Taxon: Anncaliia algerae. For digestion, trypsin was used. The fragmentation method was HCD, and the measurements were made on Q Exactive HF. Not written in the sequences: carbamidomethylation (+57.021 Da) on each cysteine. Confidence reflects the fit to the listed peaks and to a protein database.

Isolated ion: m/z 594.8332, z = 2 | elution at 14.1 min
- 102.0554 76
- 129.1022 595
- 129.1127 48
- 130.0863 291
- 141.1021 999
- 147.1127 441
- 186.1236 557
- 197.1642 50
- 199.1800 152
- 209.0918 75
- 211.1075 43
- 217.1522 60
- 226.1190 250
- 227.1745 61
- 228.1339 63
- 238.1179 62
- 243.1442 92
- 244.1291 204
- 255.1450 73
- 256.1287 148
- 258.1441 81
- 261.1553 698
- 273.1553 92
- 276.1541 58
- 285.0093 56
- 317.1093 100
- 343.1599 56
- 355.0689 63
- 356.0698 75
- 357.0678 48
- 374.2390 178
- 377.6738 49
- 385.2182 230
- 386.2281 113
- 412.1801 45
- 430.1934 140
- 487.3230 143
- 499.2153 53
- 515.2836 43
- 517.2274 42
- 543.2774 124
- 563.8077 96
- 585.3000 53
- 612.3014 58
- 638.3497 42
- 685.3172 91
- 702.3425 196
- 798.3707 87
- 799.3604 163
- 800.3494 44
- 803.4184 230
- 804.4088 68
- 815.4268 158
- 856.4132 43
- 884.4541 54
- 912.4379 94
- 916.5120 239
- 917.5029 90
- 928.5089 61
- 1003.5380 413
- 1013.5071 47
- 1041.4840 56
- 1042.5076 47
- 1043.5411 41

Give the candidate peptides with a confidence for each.
* GKSLSNDLINK - 99%

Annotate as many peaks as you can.
* 147.1127 = y1
* 261.1553 = y2
* 374.2390 = y3
* 487.3230 = y4
* 803.4184 = y7
* 916.5120 = y8
* 1003.5380 = y9
* 186.1236 = b2
* 273.1553 = b3
* 702.3425 = b7
* 815.4268 = b8
* 928.5089 = b9
* 129.1022 = y1-18
* 130.0863 = y1-17
* 243.1442 = y2-18
* 244.1291 = y2-17
* 255.1450 = b3-18
* 256.1287 = b3-17
* 228.1339 = b5-18^2+
* 685.3172 = b7-17
* 343.1599 = b7-17^2+
* 199.1800 = int LI-28
* 227.1745 = int LI
* 317.1093 = int SND
* 430.1934 = int LSND

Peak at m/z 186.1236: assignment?
The peak at m/z 186.1236 is the ion b2, which here means the first 2 residues (GK), charge 1+.